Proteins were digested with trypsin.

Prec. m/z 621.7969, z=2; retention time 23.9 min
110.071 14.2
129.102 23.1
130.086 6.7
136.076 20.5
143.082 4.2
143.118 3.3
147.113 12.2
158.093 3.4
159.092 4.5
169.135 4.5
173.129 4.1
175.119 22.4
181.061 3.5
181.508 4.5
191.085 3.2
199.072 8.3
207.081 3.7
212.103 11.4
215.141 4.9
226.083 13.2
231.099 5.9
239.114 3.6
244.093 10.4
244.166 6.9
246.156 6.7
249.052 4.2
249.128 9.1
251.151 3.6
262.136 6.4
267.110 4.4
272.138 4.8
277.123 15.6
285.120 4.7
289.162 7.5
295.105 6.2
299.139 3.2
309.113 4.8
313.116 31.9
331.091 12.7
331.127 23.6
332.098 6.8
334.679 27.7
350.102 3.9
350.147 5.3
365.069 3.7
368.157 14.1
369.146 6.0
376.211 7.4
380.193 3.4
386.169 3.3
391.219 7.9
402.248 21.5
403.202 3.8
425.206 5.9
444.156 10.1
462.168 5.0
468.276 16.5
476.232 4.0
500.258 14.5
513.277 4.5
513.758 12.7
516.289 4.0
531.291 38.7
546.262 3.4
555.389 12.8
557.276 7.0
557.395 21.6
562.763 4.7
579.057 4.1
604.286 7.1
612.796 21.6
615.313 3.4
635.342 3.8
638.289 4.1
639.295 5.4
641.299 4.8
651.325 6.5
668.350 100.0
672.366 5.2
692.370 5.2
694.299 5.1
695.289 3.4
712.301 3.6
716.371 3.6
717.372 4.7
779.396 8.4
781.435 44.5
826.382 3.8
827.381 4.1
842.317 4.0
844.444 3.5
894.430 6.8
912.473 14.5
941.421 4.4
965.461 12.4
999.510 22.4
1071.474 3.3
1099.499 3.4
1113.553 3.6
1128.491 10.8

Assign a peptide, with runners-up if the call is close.
ENSMIHELNR
Conf.: 99%
Close rivals: nothing close

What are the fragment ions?
immonium H at 110.071 | y1-NH3 at 158.093 | y1 at 175.119 | b2-H2O at 226.083 | internal-HE-CO at 239.114 | b2 at 244.093 | internal-IH at 251.151 | internal-HE at 267.110 | y2-NH3 at 272.138 | y2 at 289.162 | b3-H2O at 313.116 | b3 at 331.127 | y5^2+ at 334.679 | internal-IHE at 380.193 | y6^2+ at 391.219 | y3 at 402.248 | b4-H2O at 444.156 | b4 at 462.168 | y8^2+ at 500.258 | y4-H2O at 513.277 | y4 at 531.291 | y9^2+ at 557.276 | p-H2O^2+ at 612.796 | y5-NH3 at 651.325 | y5 at 668.350 | b6-H2O at 694.299 | b6-NH3 at 695.289 | y6 at 781.435 | y7 at 912.473 | y8 at 999.510 | y9 at 1113.553